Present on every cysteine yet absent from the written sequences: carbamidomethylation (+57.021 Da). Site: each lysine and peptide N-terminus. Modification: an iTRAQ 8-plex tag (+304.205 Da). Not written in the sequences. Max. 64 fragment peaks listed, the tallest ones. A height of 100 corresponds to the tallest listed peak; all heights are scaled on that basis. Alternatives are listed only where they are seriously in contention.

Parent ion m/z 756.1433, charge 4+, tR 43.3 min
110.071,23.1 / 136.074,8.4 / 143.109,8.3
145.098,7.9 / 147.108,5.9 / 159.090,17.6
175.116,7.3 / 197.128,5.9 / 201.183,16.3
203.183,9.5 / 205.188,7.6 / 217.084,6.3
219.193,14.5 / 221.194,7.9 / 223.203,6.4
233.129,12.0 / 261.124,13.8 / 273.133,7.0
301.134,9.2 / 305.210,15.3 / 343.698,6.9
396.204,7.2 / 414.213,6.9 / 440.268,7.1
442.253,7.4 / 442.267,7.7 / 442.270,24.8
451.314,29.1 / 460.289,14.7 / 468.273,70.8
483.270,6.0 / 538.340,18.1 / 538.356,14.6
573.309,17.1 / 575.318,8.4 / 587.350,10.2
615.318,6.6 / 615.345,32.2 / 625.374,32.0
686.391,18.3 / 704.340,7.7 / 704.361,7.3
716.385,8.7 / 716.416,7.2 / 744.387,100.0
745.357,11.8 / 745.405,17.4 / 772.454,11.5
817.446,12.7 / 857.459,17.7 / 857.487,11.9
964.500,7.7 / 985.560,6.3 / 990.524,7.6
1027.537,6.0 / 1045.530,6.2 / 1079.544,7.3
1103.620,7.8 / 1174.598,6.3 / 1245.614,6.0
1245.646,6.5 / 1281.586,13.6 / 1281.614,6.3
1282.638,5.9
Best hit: YFEITSEAPYLHYLSMFSSK, probability 0.99
Modified residues: only the fixed ones
Chemical formula: C128[13C]14H209N29[15N]2O39S
Cleavages seen: 13 of 19
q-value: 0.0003
Stretches of unproven order: T5-S6, P9-Y13, S15-M16
Annotation: [(744.387, "b3"), (468.273, "b1"), (615.345, "b2"), (625.374, "y3"), (451.314, "y1"), (110.071, "imm. H"), (857.459, "b4"), (538.356, "y2"), (261.124, "int. PY"), (233.129, "int. PY-CO"), (772.454, "y4"), (587.350, "a2"), (716.385, "a3"), (136.074, "imm. Y"), (1103.620, "y7"), (990.524, "y6"), (414.213, "int. YLH"), (1245.646, "b8"), (217.084, "int. SE"), (1174.598, "b7"), (1045.530, "b6"), (1027.537, "b6-H2O")]

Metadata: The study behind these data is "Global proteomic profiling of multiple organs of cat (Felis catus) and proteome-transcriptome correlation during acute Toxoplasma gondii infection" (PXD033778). The biological material was derived from Felis catus. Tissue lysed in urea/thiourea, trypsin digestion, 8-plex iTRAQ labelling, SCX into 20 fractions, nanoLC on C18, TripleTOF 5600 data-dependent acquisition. Experimental condition: time: 7 days post-infection. The peptides result from digestion with trypsin. For these measurements the instrument was TripleTOF 5600.